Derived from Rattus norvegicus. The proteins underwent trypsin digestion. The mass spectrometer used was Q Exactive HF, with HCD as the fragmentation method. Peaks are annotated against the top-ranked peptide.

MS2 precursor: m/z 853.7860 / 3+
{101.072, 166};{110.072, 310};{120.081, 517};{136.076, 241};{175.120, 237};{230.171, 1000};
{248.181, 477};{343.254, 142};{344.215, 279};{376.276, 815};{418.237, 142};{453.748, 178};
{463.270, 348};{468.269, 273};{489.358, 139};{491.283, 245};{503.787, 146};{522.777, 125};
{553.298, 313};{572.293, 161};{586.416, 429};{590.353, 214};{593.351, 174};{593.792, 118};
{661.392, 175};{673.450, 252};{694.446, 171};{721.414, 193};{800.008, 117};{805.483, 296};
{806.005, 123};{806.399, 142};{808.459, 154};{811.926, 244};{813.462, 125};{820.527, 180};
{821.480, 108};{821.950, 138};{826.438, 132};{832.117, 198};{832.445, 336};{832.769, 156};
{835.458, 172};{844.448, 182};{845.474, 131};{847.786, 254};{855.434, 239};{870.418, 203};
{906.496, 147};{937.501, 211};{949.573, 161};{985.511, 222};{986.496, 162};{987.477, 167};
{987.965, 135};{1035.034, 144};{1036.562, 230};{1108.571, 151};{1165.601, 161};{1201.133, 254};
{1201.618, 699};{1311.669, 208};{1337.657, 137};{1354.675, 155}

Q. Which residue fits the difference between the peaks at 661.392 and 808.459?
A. Gap of 147.067 observed, consistent with residue mass 147.068 for phenylalanine (F).

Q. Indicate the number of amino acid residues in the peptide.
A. The peptide has 17 residues.

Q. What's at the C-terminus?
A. K, that is, lysine.

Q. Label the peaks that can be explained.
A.
y1 +K[TMT6plex] 376.28
y2 +L 489.36
y3 +P 586.42
y4 +S 673.45
y5 +F 820.53
y6 +E 949.57
y11++ 811.93
y14++ +AFE 985.51
y15++ +V 1035.03
y16++ +F 1108.57
b1 +[TMT6plex]-N 344.22
b2 +F 491.28
b3 +V 590.35
b4 +A 661.39
b5 +F 808.46
b6 +E 937.50
b7 +V 1036.56
b12++ 870.42
b14++ +FS 987.48
precursor-H2O+++ 847.79
imm F 120.08
cleaved tag 230.17

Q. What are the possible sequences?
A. [TMT6plex]-NFVAFEVC[Carbamidomethyl]REEEFSPLK[TMT6plex]
Confidence: 99%

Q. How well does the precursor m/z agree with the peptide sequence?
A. The expected m/z is 853.7821, making the error +4.6 ppm.

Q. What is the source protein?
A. UDP-N-acetylhexosamine pyrophosphorylase-like protein 1 (Uap1l1, B5DEH4), residues 394 to 410; number of other genes with the same peptide: 1.